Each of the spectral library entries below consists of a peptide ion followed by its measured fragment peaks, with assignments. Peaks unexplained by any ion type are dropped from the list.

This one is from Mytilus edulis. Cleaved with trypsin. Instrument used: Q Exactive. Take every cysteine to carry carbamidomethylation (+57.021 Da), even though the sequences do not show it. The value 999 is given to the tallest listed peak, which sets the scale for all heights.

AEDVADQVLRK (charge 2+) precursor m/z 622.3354
829.487|999 <y7>
316.113|991 <b3>
1043.582|509 <y9>
758.449|507 <y6>
201.086|444 <b2>
173.092|441 <a2>
643.423|392 <y5>
86.097|341 <L/I immonium>
129.102|296 <y1-18>
187.107|240 <internal-DV-28>
928.557|199 <y8>
102.055|177 <E immonium>
245.076|172 <internal-ED>
387.189|168 <a4>
522.295|149 <y9^2>
416.297|131 <y3>
303.213|128 <y2>
415.246|118 <y7^2>
215.102|106 <internal-DV>
515.362|93 <y4>
464.781|87 <y8^2>
415.180|81 <b4>
147.112|80 <y1>
812.466|65 <y7-17>
741.430|63 <y6-17>
626.395|58 <y5-17>
586.809|53 <y10^2>
227.066|52 <internal-ED-18>
130.086|52 <y1-17>
143.117|50 <internal-VA-28>
298.102|47 <b3-18>
315.128|45 <internal-ADQ>
486.218|45 <b5>
216.097|43 <internal-DQ-28>
244.092|42 <internal-DQ>
101.071|42 <Q immonium>
911.537|37 <y8-17>
286.138|36 <internal-DVA>
1026.550|33 <y9-17>
414.194|32 <internal-VADQ>
187.071|32 <internal-AD>
811.475|22 <y7-18>
171.112|21 <internal-VA>
326.133|20 <internal-EDV-18>
577.809|20 <y10-18^2>
379.727|16 <y6^2>
458.224|15 <a5>
397.171|15 <b4-18>
1097.552|15 <b10>
344.146|15 <internal-EDV>
How sure: 99%

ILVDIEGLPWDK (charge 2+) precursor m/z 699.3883
545.271|999 <y4>
199.180|729 <a2>
227.175|603 <b2>
1171.600|295 <y10>
1072.529|266 <y9>
399.166|227 <internal-PWD>
715.377|204 <y6>
844.416|177 <y7>
262.139|126 <y2>
957.503|107 <y8>
328.186|105 <internal-LVD>
129.102|105 <y1-18>
201.123|99 <internal-DI-28>
441.268|95 <b4>
147.113|85 <y1>
284.140|83 <internal-PW>
256.143|83 <internal-PW-28>
448.219|79 <y3>
527.261|70 <y4-18>
185.165|69 <internal-LV-28>
415.180|62 <internal-DIEG>
243.133|60 <internal-IE>
130.086|55 <y1-17>
159.091|55 <W immonium>
229.117|55 <internal-DI>
658.352|54 <y5>
826.407|46 <y7-18>
300.155|42 <internal-IEG>
215.102|24 <internal-VD>
213.159|24 <internal-LV>
102.055|23 <E immonium>
215.138|21 <internal-IE-28>
326.243|17 <b3>
244.130|13 <y2-18>
211.144|13 <internal-LP>
358.160|12 <internal-DIE>
How sure: 99%

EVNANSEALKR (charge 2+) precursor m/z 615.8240
201.123|999 <a2>
1002.529|964 <y9>
817.450|760 <y7>
175.118|603 <y1>
703.406|589 <y6>
888.490|566 <y8>
325.150|503 <b3-18>
487.334|331 <y4>
211.107|303 <b2-18>
86.097|273 <L/I immonium>
87.055|264 <N immonium>
985.495|261 <y9-17>
158.092|240 <y1-17>
102.055|218 <a1>
800.418|216 <y7-17>
501.769|216 <y9^2>
606.818|197 <prec-18^2>
229.117|163 <b2>
303.212|150 <y2>
396.185|88 <b4-18>
871.451|86 <y8-17>
343.161|86 <b3>
186.087|58 <internal-NA>
1101.605|49 <y10>
416.298|46 <y3>
How sure: 99%

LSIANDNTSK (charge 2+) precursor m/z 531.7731
86.096|999 <L/I immonium>
749.338|388 <y7>
173.128|249 <a2>
201.122|164 <b2>
678.301|160 <y6>
949.453|133 <y9>
862.424|103 <y8>
129.102|74 <y1-18>
157.133|68 <internal-IA-28>
147.112|61 <y1>
449.234|60 <y4>
84.081|54 <K-17 immonium>
564.261|54 <y5>
296.196|48 <b3-18>
335.191|48 <y3>
234.143|47 <y2>
87.055|46 <N immonium>
732.308|41 <y7-17>
130.085|41 <y1-17>
183.112|39 <b2-18>
185.128|38 <internal-IA>
731.328|22 <y7-18>
445.168|17 <internal-NDNT>
432.207|14 <y4-17>
How sure: 99%